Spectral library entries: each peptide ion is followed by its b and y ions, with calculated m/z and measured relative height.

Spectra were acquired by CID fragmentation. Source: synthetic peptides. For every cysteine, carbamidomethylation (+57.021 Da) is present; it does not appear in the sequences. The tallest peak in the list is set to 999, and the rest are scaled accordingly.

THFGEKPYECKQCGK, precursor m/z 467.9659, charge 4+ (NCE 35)
204.1343/20 [y2]
222.1055/40 [b4^2+]
239.1139/210 [b2]
246.6154/10 [y4^2+]
260.7879/20 [y6^3+]
350.6743/30 [b6^2+]
364.1649/40 [y3]
386.1823/70 [b3]
390.5074/10 [y9^3+]
390.6782/709 [y6^2+]
399.2007/10 [b7^2+]
433.2058/40 [y10^3+]
443.2037/360 [b4]
455.1995/170 [y7^2+]
459.8800/60 [b11^3+]
476.2200/10 [y11^3+]
480.7323/10 [b8^2+]
492.2235/50 [y4]
495.2271/70 [y12^3+]
536.7311/80 [y8^2+]
544.2499/539 [y13^3+]
545.2536/999 [b9^2+]
555.9098/10 [b13^3+]
572.2463/120 [b5]
574.9169/50 [b14^3+]
585.2575/529 [y9^2+]
589.9362/150 [y14^3+]
620.3185/20 [y5]
625.2690/40 [b10^2+]
649.3050/30 [y10^2+]
689.3165/30 [b11^2+]
700.3413/50 [b6]
713.8263/20 [y11^2+]
742.3370/60 [y12^2+]
753.3457/20 [b12^2+]
780.3491/20 [y6]
909.3917/10 [y7]

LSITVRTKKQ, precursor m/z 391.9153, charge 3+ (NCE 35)
147.0764/40 [y1]
201.1234/140 [b2]
202.1368/20 [y3^2+]
275.1714/10 [y2]
314.2074/20 [b3]
335.7159/20 [b6^2+]
380.2454/140 [y6^2+]
386.2398/70 [b7^2+]
415.2551/20 [b4]
430.7693/310 [y7^2+]
450.2873/20 [b8^2+]
487.3113/999 [y8^2+]
504.3140/20 [y4]
514.3235/70 [b5]
530.8273/949 [y9^2+]

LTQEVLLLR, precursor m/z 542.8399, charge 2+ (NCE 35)
175.1190/130 [y1]
215.1390/160 [b2]
257.6892/50 [y4^2+]
288.2030/470 [y2]
307.2234/10 [y5^2+]
343.1976/60 [b3]
401.2871/729 [y3]
435.7740/999 [y7^2+]
472.2402/230 [b4]
486.2979/310 [y8^2+]
514.3712/819 [y4]
571.3086/310 [b5]
613.4396/470 [y5]
684.3926/360 [b6]
742.4822/639 [y6]
797.4767/290 [b7]
870.5407/739 [y7]
910.5608/200 [b8]
971.5884/70 [y8]

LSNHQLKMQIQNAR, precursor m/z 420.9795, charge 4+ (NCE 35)
175.1190/30 [y1]
201.1234/40 [b2]
244.6324/20 [y4^2+]
246.1561/50 [y2]
301.1745/30 [y5^2+]
360.1990/470 [y3]
360.8588/130 [b9^3+]
398.5535/110 [b10^3+]
410.5643/50 [y10^3+]
411.2350/20 [b7^2+]
441.2397/280 [b11^3+]
452.2252/20 [b4]
456.2506/40 [y11^3+]
476.7553/20 [b8^2+]
479.2540/40 [b12^3+]
488.2576/370 [y4]
494.7715/470 [y8^2+]
523.2756/999 [y13^3+]
540.7845/450 [b9^2+]
551.3135/50 [y9^2+]
580.2838/10 [b5]
597.3266/320 [b10^2+]
601.3416/20 [y5]
615.3428/30 [y10^2+]
661.3559/30 [b11^2+]
693.3679/30 [b6]

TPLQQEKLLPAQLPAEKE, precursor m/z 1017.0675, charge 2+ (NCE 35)
405.1980/10 [y3]
440.2504/20 [b4]
476.2351/10 [y4]
568.3090/30 [b5]
573.2878/400 [y5]
668.8954/10 [y12^2+]
686.3719/110 [y6]
697.3515/70 [b6]
730.9272/10 [b13^2+]
797.4460/40 [y14^2+]
814.4305/30 [y7]
825.4465/70 [b7]
861.4753/100 [y15^2+]
879.4935/40 [b16^2+]
885.4677/40 [y8]
918.0173/150 [y16^2+]
938.5306/160 [b8]
943.5410/70 [b17^2+]
966.5436/60 [y17^2+]
982.5204/999 [y9]
1051.6146/689 [b9]
1095.6045/230 [y10]
1148.6674/20 [b10]
1208.6885/120 [y11]
1219.7045/50 [b11]
1336.7834/120 [y12]
1347.7631/120 [b12]
1460.8472/420 [b13]
1465.8260/60 [y13]
1593.8846/40 [y14]
1628.9370/30 [b15]
1721.9432/20 [y15]
1757.9796/40 [b16]
1835.0273/10 [y16]

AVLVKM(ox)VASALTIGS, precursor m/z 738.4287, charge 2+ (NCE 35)
276.1554/10 [y3]
377.2031/30 [y4]
490.2871/20 [y5]
493.7888/10 [b10^2+]
550.3308/50 [b11^2+]
561.3243/10 [y6]
600.8547/130 [b12^2+]
648.3563/999 [y7]
653.3760/10 [y13^2+]
657.3967/140 [b13^2+]
658.3956/30 [b6]
685.9074/330 [b14^2+]
719.3934/40 [y8]
757.4641/30 [b7]
828.5012/80 [b8]
915.5332/30 [b9]
986.5703/60 [b10]
1099.6544/100 [b11]
1200.7020/40 [b12]

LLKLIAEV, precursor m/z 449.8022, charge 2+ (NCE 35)
227.1754/330 [b2]
247.1288/80 [y2]
318.1660/330 [y3]
326.7415/10 [b6^2+]
355.2704/90 [b3]
391.2627/539 [b7^2+]
393.2602/20 [y7^2+]
431.2500/70 [y4]
468.3544/70 [b4]
544.3341/110 [y5]
581.4385/609 [b5]
652.4756/290 [b6]
672.4291/999 [y6]
781.5182/729 [b7]
785.5131/70 [y7]

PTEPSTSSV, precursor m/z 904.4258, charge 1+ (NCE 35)
328.1503/40 [b3]
393.1980/20 [y4]
425.2031/30 [b4]
480.2300/20 [y5]
512.2351/40 [b5]
577.2828/999 [y6]
613.2828/90 [b6]
700.3148/260 [b7]
706.3254/80 [y7]
787.3469/210 [b8]

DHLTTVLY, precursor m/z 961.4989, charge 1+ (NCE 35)
366.1772/80 [b3]
467.2249/50 [b4]
568.2725/60 [b5]
667.3409/549 [b6]
709.4131/20 [y6]
780.4250/999 [b7]
846.4720/30 [y7]

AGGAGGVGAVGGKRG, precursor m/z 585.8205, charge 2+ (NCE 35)
186.0873/20 [b3]
232.1404/30 [y2]
257.1244/30 [b4]
314.1459/40 [b5]
351.2063/30 [y8^2+]
360.2354/20 [y3]
371.1674/60 [b6]
400.7405/20 [y9^2+]
417.2568/70 [y4]
429.2512/70 [y10^2+]
457.7620/200 [y11^2+]
470.2358/80 [b7]
474.2783/420 [y5]
493.2805/90 [y12^2+]
521.7913/230 [y13^2+]
527.2573/10 [b8]
548.3045/90 [b14^2+]
550.3020/160 [y14^2+]
573.3467/220 [y6]
598.2944/30 [b9]
644.3839/150 [y7]
697.3628/40 [b10]
701.4053/999 [y8]
800.4737/150 [y9]
857.4952/140 [y10]
914.5167/220 [y11]
939.5007/20 [b13]

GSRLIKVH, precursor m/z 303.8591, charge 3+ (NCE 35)
145.0608/23 [b2]
156.0768/522 [y1]
192.1237/45 [y3^2+]
248.6657/68 [y4^2+]
255.1452/386 [y2]
264.1686/68 [b5^2+]
377.7503/182 [b7^2+]
383.2401/999 [y3]
414.2459/363 [b4]
426.7743/250 [y7^2+]
496.3242/68 [y4]
527.3300/182 [b5]

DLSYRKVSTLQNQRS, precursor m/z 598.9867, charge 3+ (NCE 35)
229.1183/60 [b2]
316.1503/40 [b3]
373.2012/40 [y6^2+]
390.2096/60 [y3]
423.7250/20 [y7^2+]
431.7427/150 [b7^2+]
467.2411/20 [y8^2+]
475.2587/30 [b8^2+]
504.2525/130 [y4]
516.7753/30 [y9^2+]
525.7825/80 [b9^2+]
580.8228/170 [y10^2+]
582.3246/70 [b10^2+]
632.3110/519 [y5]
635.3148/30 [b5]
646.3539/20 [b11^2+]
658.8733/20 [y11^2+]
703.3754/30 [b12^2+]
740.4050/130 [y12^2+]
745.3951/180 [y6]
763.4097/90 [b6]
767.4046/30 [b13^2+]
783.9210/999 [y13^2+]
840.4630/10 [y14^2+]
846.4428/100 [y7]
862.4781/40 [b7]
933.4749/180 [y8]
949.5101/10 [b8]
1032.5432/20 [y9]
1050.5579/40 [b9]